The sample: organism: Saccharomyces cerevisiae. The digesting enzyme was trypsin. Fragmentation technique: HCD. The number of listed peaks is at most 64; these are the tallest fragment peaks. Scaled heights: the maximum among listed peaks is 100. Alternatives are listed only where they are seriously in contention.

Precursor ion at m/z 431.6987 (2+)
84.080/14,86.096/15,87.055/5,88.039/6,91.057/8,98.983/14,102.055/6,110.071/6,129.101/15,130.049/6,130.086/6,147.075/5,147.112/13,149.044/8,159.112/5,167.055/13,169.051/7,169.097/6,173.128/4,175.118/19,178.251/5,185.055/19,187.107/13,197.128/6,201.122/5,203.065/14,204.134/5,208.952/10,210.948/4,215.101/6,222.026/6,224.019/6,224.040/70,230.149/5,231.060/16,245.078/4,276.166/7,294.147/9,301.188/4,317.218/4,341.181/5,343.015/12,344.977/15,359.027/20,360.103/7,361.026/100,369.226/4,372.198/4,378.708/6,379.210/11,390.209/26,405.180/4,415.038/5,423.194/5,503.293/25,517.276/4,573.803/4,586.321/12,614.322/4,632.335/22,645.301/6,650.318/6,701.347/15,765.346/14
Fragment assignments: 175.118 y1+ +R, 276.166 y2+ +T, 390.209 y3+ +N, 503.293 y4+ +I, 632.335 y5+ +E, 231.060 b2+ +DD, 360.103 b3+ +E, 372.198 y3-H2O+, 614.322 y5-H2O+, 88.039 a1+, 203.065 a2+, 86.096 imm L/I, 87.055 imm N, 102.055 imm E
Leading candidate: DDEINTR
How sure: confident, 98%
Elemental formula: C33H55N11O16; Calculated mass: 861.3828 Da; Backbone bonds with an ion: 5 of 6; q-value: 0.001; Measured neutral mass: 861.383 Da